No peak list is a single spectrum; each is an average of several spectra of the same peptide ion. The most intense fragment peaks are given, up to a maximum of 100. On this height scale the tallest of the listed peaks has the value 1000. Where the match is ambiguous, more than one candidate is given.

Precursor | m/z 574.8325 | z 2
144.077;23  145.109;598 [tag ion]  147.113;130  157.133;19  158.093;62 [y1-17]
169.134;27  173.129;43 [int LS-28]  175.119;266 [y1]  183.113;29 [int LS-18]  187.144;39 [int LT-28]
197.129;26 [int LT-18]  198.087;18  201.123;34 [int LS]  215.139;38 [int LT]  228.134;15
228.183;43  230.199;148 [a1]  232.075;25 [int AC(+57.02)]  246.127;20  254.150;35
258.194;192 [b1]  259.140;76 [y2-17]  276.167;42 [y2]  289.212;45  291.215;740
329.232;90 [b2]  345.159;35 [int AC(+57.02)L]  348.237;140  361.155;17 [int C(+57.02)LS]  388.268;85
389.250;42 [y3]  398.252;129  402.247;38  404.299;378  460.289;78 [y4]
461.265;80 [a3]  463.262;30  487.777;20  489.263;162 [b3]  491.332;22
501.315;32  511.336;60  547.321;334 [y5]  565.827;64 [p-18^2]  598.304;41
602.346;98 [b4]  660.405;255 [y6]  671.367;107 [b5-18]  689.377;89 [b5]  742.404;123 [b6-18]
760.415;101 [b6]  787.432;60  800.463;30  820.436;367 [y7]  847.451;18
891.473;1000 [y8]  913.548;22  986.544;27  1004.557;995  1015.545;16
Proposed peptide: (+144.10)-LAC(+57.02)LSALTR - 0.99
Modifications: an iTRAQ 4-plex tag on the N-terminus and carbamidomethylation on C3
Calculated mass: 1147.6505 Da
Bond coverage: 8 of 8
Residues the ladder does not order: none

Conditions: Source species: Plasmodium falciparum. The method of fragmentation was HCD.